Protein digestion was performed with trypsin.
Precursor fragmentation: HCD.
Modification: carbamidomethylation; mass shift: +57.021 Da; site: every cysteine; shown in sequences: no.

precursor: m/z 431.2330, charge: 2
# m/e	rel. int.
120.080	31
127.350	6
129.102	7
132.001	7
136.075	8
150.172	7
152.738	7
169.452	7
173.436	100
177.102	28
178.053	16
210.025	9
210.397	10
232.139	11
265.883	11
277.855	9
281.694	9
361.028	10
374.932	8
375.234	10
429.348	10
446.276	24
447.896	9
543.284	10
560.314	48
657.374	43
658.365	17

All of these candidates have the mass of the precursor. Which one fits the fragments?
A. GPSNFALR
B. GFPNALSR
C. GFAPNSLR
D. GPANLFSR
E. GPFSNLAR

Answer: B
Matching the b and y ions to the spectrum gives 0 for A, 4 for B, 2 for C, 0 for D and 1 for E.

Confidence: 99%
Peak labels: y(5) (560.31), y(6) (657.37), F immonium (120.08), a(2) (177.10), y(4) (446.28), y(5)-NH3 (543.28), y(3) (375.23)